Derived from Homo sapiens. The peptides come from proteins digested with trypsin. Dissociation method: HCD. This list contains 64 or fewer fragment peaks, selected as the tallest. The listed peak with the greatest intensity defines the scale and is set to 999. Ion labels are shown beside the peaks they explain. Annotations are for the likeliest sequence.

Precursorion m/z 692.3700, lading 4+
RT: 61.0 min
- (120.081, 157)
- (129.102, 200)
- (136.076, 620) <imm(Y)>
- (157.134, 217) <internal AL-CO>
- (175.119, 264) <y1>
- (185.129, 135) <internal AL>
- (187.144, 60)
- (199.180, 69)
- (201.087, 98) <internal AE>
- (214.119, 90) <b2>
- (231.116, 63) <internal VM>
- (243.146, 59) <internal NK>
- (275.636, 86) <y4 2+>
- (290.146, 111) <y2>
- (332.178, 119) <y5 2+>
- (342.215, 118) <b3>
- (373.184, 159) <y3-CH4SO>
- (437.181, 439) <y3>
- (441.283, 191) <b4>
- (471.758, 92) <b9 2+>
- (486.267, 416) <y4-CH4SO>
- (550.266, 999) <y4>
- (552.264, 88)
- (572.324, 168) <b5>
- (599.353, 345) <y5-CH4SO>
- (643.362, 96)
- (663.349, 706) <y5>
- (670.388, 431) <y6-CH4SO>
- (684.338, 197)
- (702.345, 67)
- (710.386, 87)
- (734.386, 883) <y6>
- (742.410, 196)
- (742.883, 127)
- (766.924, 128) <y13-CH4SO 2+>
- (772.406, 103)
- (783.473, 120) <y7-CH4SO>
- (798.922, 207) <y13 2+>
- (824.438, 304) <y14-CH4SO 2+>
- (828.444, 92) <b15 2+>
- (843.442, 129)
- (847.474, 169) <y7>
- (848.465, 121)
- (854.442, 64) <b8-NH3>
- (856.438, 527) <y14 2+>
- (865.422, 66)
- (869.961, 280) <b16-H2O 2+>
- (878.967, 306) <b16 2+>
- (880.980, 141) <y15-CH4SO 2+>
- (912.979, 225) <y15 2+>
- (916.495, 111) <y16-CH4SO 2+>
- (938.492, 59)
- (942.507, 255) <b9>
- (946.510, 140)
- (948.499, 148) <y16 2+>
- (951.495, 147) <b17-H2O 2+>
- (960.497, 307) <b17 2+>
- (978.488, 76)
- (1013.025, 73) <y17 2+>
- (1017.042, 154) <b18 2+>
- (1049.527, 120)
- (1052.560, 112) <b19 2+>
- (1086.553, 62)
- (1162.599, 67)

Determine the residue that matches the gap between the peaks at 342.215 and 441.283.
The match is valine (V): gap 99.068, residue mass 99.068.

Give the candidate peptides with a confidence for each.
1) VNKVMVAEALDISRETYLAILM(ox)DR (prob. 0.99)